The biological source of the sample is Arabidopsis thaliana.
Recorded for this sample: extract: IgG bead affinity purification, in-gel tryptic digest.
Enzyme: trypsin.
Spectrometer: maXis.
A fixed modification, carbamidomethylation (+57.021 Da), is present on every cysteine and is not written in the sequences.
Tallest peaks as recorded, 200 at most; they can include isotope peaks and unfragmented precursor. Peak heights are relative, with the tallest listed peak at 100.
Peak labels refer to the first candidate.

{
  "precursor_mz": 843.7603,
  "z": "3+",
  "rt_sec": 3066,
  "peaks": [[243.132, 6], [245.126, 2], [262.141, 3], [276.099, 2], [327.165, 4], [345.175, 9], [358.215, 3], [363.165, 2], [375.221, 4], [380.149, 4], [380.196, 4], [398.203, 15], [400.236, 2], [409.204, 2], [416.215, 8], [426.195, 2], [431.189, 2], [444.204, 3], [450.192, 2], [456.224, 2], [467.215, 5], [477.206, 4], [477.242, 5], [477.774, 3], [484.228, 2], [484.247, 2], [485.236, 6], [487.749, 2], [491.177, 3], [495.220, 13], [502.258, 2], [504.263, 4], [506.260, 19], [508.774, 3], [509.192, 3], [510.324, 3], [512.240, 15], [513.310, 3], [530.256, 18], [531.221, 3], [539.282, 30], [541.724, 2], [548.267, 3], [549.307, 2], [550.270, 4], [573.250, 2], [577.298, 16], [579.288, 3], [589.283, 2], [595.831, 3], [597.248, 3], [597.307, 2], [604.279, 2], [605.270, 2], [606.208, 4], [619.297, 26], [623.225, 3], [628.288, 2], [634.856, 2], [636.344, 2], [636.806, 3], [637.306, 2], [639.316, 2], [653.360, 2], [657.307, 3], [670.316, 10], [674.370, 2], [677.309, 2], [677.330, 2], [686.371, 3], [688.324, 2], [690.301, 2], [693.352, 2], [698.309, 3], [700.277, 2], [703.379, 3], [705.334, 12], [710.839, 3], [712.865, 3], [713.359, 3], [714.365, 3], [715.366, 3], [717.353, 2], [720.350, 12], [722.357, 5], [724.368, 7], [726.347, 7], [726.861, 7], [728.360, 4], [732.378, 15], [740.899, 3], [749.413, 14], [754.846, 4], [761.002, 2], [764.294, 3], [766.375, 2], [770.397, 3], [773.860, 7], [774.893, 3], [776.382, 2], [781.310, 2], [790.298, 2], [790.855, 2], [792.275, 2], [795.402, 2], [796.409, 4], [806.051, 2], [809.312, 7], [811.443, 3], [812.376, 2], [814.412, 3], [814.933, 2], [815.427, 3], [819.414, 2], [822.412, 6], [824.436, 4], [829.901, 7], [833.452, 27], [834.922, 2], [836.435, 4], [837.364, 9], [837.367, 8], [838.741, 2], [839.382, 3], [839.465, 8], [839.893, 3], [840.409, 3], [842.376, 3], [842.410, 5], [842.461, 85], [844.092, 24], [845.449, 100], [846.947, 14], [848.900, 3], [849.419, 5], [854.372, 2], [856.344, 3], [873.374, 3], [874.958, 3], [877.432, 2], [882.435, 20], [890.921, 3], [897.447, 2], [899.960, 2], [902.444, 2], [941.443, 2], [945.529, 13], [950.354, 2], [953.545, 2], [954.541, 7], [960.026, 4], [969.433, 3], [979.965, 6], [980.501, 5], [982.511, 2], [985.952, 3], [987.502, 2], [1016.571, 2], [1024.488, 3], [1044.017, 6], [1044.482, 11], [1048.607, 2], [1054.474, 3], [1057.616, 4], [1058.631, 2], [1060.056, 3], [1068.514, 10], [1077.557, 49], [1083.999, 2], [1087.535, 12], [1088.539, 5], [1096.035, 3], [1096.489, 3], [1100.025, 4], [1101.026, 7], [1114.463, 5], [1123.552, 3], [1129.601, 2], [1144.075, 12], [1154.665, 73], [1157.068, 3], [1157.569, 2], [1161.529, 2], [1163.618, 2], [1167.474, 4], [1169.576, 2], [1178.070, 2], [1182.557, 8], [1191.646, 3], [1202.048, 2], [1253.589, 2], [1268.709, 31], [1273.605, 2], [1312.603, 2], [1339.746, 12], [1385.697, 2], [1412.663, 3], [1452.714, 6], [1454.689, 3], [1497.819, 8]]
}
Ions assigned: none
Best candidate: no reliable match
Precursor neutral mass: 2528.259 Da